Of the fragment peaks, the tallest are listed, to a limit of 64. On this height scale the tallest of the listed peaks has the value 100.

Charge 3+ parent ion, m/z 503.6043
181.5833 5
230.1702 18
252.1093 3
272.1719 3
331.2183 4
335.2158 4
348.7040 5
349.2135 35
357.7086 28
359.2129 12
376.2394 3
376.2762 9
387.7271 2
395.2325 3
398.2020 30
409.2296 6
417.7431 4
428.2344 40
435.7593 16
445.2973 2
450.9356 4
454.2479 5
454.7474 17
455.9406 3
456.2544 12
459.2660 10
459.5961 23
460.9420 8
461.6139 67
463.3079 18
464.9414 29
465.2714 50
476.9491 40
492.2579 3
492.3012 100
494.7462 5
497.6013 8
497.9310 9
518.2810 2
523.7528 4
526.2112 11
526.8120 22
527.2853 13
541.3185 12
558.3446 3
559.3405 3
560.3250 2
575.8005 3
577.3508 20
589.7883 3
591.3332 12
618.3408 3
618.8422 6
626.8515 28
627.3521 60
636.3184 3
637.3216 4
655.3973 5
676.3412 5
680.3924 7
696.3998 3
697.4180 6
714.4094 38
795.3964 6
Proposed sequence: (tmt)-ES(ph)IRHNSK(tmt) (prob. 0.99)
Chemical formula: C55[13C]8H108N17[15N]2O21P
Cleavages seen: 7 of 7
From protein: SANT domain-containing protein (PF3D7_1225200, Q8I5G5)
Residues: 783-790
Order not fixed by the main ion series: none
Assignments: 230.1702: cleaved tag; 252.1093: internal-HN; 331.2183: a1; 348.7040: y4-H2O++; 349.2135: b4-H3PO4++; 357.7086: y4++; 359.2129: b1; 376.2762: y1; 398.2020: b4++; 417.7431: b5-H3PO4++; 428.2344: b2-H3PO4; 435.7593: y5++; 445.2973: y2-H2O; 463.3079: y2; 492.3012: y6++; 497.6013: precursor-H2O+++; 497.9310: precursor-NH3+++; 518.2810: b7-H3PO4++; 523.7528: b6++; 526.2112: b2; 526.8120: y7-H3PO4++; 541.3185: b3-H3PO4; 559.3405: y3-H2O; 560.3250: y3-NH3; 575.8005: y7++; 577.3508: y3; 696.3998: y4-H2O; 697.4180: b4-H3PO4; 714.4094: y4; 795.3964: b4

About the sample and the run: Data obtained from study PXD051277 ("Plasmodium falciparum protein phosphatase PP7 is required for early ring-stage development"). Sample organism: Plasmodium falciparum 3D7. Sample details: strain: 3D7 DiCre PP7-HA:loxP; material: schizonts (saponin-lysed parasite pellet); medium: RPMI 1640 with Albumax II in human erythrocytes; extract: SMOAC phosphopeptide enrichment, basic reversed-phase fractionation; tmt channels: vehicle (DMSO) vs rapamycin-induced PP7 disruption, 5 each; fraction: fraction 4. Proteolysis was carried out with trypsin. The peptide ions were fragmented by CID; the mass spectrometer was Orbitrap Eclipse.